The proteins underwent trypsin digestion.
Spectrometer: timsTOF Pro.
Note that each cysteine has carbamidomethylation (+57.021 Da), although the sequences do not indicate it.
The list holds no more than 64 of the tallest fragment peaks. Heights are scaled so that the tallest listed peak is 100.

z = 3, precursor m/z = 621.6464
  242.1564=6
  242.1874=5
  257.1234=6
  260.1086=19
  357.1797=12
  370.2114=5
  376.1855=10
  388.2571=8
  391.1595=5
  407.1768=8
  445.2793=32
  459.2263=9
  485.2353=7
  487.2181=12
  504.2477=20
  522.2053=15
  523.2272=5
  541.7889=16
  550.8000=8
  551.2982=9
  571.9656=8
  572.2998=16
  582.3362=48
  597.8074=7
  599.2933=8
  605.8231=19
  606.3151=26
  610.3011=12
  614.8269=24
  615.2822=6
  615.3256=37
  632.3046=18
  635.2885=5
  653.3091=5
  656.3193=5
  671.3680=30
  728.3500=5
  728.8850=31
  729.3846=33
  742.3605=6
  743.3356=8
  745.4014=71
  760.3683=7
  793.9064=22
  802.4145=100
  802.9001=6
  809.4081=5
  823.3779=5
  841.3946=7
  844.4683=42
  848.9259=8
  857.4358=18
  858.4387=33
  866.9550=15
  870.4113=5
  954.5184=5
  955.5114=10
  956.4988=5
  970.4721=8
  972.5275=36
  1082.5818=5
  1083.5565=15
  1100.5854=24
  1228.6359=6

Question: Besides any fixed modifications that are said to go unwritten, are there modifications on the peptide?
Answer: No, none to report.

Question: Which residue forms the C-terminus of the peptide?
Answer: It is lysine (K).

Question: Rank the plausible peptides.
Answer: MQFDLQQQVYHGQLK (99%)

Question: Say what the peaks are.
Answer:
- 242.19: y2-H2O
- 257.12: QQ internal
- 260.11: b2
- 357.18: DLQ internal
- 370.21: LQQ internal
- 376.19: FDL internal
- 388.26: y3
- 391.16: QFD internal
- 407.18: b3
- 445.28: y4
- 485.24: DLQQ internal
- 504.25: QFDL internal
- 522.21: b4
- 550.80: y9^2
- 551.30: y9^2+i
- 582.34: y5
- 606.32: y10-NH3^2
- 614.83: y10^2
- 635.29: b5
- 671.37: y11^2
- 728.89: y12^2
- 729.38: y12^2+i
- 745.40: y6
- 793.91: y13-NH3^2
- 802.41: y13^2
- 844.47: y7
- 857.44: y14-H2O^2
- 955.51: y8-NH3
- 972.53: y8
- 1083.56: y9-NH3
- 1100.59: y9
- 1228.64: y10